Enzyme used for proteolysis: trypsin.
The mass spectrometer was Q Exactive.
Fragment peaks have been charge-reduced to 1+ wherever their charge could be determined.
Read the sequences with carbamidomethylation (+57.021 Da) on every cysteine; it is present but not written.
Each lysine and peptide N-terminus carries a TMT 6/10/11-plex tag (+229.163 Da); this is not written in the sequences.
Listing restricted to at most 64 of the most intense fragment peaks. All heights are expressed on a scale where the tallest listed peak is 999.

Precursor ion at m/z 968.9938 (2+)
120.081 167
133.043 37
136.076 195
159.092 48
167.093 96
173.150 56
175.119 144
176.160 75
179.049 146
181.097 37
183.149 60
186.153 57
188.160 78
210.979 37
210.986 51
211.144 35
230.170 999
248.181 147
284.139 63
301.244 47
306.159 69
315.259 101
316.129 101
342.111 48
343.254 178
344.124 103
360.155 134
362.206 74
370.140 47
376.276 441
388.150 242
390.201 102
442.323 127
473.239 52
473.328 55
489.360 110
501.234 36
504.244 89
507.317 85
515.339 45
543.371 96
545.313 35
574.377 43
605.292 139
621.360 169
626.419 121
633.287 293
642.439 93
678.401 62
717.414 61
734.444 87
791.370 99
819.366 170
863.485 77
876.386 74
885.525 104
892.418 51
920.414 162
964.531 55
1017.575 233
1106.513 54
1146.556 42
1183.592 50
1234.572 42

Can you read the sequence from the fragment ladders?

The precursor, m/z 968.9938 with charge state 2+, has neutral mass 1935.973 Da.

We read the y series from the C-terminus, starting from water plus a proton (19.018):
y1 376.276: +357.258 = K(+229.16)
y2 507.317: +131.041 = M
y3 621.360: +114.043 = N
y4 734.444: +113.084 = L/I
y6 1017.575: +283.131 = a gap (could be P + W, in either order)
Delta mass, final y ion to intact peptide (MH+): 919.41 = a gap, left open

b ions: N-terminus first, starting mass one proton (1.007):
b1 390.201: +389.194 = C(+57.02) with the terminal +229.16
b2 504.244: +114.043 = N
b3 633.287: +129.043 = E
b4 819.366: +186.079 = W
b5 920.414: +101.048 = T

Reading, N- to C-terminus: CNEWT[283.131]LNMK (unresolved stretches are given as masses). Mass does not tell L from I, so L stands for either.

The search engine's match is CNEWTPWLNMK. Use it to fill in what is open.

283.131: PW, 283.132 by calculation
The peptide's calculated mass is 1935.974 Da.

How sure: 99%
Fragment matches: 133.043 immonium C(cam) | 159.092 immonium W | 230.170 whole tag | 362.206 a(1) | 376.276 y(1) | 390.201 b(1) | 504.244 b(2) | 507.317 y(2) | 605.292 a(3) | 621.360 y(3) | 633.287 b(3) | 717.414 y(4)-NH3 | 734.444 y(4) | 791.370 a(4) | 819.366 b(4) | 892.418 a(5) | 920.414 b(5) | 1017.575 y(6)